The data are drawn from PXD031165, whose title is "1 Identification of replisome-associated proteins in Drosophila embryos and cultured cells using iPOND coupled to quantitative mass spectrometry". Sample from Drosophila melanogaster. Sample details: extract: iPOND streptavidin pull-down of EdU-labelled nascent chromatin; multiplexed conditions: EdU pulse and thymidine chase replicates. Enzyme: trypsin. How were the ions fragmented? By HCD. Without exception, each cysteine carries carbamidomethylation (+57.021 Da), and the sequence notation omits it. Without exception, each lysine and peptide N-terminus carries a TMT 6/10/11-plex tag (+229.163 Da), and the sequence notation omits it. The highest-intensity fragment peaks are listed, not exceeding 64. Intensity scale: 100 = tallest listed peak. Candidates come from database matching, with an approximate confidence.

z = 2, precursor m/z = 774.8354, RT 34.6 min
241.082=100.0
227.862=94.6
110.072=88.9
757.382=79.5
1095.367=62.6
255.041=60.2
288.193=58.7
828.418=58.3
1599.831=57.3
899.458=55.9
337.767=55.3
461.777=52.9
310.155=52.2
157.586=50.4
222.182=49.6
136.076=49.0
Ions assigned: {"b7": 757.382, "b8 +A": 828.418, "b9 +A": 899.458}
Peptide: NQGGGGGAAEEEED [0.60]